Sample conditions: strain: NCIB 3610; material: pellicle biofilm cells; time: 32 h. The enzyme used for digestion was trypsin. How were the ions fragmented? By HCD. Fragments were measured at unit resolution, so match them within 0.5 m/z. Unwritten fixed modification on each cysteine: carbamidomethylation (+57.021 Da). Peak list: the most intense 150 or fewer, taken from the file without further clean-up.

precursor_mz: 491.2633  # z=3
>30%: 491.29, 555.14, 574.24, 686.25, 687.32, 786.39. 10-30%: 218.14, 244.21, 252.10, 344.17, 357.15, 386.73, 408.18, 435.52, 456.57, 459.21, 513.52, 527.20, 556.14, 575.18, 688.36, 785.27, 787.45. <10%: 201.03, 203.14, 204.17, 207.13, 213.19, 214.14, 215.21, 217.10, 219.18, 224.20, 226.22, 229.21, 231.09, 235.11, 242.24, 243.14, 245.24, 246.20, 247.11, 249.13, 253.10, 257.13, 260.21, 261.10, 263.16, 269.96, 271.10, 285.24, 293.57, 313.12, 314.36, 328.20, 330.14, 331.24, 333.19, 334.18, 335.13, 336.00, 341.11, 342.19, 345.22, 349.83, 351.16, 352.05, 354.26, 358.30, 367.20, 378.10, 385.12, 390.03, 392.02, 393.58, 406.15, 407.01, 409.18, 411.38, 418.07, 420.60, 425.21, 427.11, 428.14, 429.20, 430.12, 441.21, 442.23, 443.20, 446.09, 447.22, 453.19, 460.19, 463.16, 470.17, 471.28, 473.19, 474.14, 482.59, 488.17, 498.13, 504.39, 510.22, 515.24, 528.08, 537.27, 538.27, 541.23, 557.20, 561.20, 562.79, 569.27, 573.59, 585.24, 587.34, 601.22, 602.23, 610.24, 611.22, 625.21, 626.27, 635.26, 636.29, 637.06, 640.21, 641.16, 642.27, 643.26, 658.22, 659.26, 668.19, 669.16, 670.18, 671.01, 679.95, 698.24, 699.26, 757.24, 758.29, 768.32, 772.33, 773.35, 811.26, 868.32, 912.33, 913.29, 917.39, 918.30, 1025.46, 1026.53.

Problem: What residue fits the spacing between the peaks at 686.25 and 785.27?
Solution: The residue matching the gap of 99.02 is valine (V), residue mass 99.07.

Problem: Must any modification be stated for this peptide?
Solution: The answer is no.

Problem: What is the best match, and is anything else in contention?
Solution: HNVGFMVIDQLAK - 99%

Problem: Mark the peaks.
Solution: 218.14 is y2, 235.11 is b2-NH3, 252.10 is b2, 331.24 is y3, 351.16 is b3, 352.05 is b3 iso1, 408.18 is b4, 409.18 is b4 iso1, 442.23 is y4-NH3, 443.20 is y4-NH3 iso1, 459.21 is y4, 460.19 is y4 iso1, 527.20 is a5, 555.14 is b5, 556.14 is b5 iso1, 574.24 is y5, 575.18 is y5 iso1, 686.25 is b6, 687.32 is y6, 688.36 is y6 iso1, 785.27 is b7, 786.39 is y7, 787.45 is y7 iso1, 917.39 is y8, 918.30 is y8 iso1

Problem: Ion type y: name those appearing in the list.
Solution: y2, y3, y4, y5, y6, y7 and y8.